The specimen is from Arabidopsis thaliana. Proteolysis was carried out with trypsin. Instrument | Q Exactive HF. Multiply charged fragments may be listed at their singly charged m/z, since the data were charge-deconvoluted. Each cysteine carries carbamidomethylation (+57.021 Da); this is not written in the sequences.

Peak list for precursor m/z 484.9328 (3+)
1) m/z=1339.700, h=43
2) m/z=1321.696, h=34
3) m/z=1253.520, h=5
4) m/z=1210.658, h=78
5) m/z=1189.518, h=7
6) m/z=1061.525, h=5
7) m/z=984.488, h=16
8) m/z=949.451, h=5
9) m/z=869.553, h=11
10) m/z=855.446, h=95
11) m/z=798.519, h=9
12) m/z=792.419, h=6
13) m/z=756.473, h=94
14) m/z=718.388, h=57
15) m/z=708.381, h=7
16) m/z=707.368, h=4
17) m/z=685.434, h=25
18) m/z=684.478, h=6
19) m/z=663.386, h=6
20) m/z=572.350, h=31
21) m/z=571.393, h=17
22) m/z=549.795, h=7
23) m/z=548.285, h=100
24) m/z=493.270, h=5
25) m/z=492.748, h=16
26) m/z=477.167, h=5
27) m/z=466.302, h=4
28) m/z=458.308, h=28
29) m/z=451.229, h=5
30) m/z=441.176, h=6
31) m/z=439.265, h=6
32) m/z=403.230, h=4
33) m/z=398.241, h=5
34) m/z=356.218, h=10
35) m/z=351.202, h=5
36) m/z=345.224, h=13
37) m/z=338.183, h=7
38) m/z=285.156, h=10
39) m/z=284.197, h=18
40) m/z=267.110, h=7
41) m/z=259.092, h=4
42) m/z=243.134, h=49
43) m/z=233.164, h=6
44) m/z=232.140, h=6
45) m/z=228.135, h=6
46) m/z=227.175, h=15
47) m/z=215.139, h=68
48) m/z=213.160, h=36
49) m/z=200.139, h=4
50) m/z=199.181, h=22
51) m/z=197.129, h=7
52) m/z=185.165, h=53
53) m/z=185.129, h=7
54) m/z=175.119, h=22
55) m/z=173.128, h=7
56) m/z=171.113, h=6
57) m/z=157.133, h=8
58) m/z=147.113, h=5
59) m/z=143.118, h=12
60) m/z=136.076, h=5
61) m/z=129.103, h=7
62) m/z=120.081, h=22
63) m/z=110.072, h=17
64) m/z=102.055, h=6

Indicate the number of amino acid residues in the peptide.
Length: 12 residues.

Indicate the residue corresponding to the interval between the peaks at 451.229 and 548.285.
The residue matching the gap of 97.056 is proline (P), residue mass 97.053.

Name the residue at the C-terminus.
R (arginine).

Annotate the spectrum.
ion	m/z
immonium E	102.055
immonium H	110.072
immonium F	120.081
internal GL-CO	143.118
internal GL	171.113
y1	175.119
internal LL-CO	199.181
a2	215.139
internal LL	227.175
b2	243.134
internal EH	267.110
b3	356.218
y3	451.229
y8 2+	492.748
y4	548.285
y6	718.388
b7	792.419
y7	855.446
y8	984.488
y10	1210.658
y11-H2O	1321.696
y11	1339.700

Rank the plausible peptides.
* LELLEHGLPFER (near certain)

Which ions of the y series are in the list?
y1, y3, y4, y6, y7, y8, y10 and y11.

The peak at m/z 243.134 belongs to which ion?
The peak at m/z 243.134 is assigned to b2, which represents the first 2 residues (LE), charge 1+.

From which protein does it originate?
GYF domain-containing protein (At1g27430, F4HSW8), residues 1042 to 1053; it is shared, with other genes numbering 1.